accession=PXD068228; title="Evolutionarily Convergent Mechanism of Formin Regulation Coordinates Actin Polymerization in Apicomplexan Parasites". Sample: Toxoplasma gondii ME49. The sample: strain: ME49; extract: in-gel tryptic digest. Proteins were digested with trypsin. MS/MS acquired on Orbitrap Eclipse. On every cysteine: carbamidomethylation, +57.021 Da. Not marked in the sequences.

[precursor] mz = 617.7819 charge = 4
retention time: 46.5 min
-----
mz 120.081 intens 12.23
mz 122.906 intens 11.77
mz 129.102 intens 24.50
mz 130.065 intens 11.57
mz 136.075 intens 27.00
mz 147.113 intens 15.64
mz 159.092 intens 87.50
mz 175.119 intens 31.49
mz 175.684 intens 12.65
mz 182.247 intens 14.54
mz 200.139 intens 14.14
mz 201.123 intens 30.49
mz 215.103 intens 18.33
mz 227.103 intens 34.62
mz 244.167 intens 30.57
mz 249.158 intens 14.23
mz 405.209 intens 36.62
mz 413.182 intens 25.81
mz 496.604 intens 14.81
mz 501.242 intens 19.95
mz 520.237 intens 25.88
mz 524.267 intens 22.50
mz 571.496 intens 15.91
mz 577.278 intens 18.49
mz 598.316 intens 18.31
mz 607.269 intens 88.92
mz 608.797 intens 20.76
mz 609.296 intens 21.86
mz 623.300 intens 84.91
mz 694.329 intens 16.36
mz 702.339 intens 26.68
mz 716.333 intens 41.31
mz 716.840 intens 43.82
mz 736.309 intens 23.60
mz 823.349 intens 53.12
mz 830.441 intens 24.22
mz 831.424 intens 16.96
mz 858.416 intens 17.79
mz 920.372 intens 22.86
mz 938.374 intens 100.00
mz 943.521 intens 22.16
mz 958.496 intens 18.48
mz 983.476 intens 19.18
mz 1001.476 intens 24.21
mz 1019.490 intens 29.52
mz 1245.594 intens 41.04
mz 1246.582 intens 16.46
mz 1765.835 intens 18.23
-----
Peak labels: immonium W at 159.092, y1 at 175.119, int. TV at 201.123, int. VD at 215.103, int. PE at 227.103, y3 at 405.209, int. PEW at 413.182, b10-H2O^2+ at 501.242, y4 at 520.237, y5 at 607.269, b12^2+ at 623.300, b13^2+ at 716.333, b13^2+ M+1 at 716.840, y6 at 736.309, y7 at 823.349, b8 at 831.424, y8-H2O at 920.372, y8 at 938.374, b10-H2O at 1001.476, b10 at 1019.490, b12 at 1245.594
Best hit: GETVHGHLSTPEWVDSESDTER (firm, 99%)
PTMs: none; Molecular formula: C103H154N30O41; Calculated monoisotopic mass: 2467.0888 Da; Precursor error: +3.9 ppm; Share of listed intensity explained: 64%; Protein's organism: Toxoplasma gondii; Observed mass: 2467.098 Da